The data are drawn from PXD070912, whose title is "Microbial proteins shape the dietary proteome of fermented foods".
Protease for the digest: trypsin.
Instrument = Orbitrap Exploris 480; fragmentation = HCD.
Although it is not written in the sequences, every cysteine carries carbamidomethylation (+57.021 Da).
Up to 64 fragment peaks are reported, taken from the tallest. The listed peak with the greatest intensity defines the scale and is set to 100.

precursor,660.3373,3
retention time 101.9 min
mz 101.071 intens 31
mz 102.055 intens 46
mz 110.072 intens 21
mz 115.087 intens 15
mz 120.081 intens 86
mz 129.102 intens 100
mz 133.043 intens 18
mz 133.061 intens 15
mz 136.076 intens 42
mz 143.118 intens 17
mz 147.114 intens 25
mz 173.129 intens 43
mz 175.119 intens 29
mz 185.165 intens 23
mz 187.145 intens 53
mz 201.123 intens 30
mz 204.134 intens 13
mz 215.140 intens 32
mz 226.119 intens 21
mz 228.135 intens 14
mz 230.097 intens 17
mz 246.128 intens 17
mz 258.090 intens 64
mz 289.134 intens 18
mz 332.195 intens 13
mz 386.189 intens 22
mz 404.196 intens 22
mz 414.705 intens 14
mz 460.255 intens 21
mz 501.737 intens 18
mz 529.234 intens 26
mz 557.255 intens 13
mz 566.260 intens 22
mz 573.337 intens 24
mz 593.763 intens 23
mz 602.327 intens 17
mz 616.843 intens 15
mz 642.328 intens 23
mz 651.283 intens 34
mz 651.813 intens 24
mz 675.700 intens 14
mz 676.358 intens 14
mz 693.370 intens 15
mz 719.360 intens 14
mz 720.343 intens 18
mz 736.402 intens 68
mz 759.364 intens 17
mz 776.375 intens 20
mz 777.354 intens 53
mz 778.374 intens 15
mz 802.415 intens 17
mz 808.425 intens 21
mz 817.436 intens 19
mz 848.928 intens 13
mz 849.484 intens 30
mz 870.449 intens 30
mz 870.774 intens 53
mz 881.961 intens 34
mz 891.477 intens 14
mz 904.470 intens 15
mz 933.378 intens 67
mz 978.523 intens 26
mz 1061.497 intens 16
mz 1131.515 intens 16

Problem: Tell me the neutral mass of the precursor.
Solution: 1977.990 Da, from (m/z − 1.00728) × 3.

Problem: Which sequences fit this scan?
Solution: RPSYTNGPQEIYIQQGK, probability 99%

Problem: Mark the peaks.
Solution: 101.07: Imm-Q, 102.06: Imm-E, 129.10: y1-H2O, 136.08: Imm-Y, 147.11: y1, 204.13: y2, 332.20: y3, 460.26: y4, 557.26: b10-NH3 2+, 573.34: y5, 602.33: y10 2+, 719.36: b6, 736.40: y6, 776.38: b7, 849.48: y7, 978.52: y8

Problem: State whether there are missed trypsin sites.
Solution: Zero missed sites.

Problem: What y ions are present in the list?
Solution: y1, y2, y3, y4, y5, y6, y7, y8 and y10.

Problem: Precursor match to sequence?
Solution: The expected m/z is 660.3376, making the error -0.4 ppm.

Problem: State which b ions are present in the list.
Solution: b6 and b7.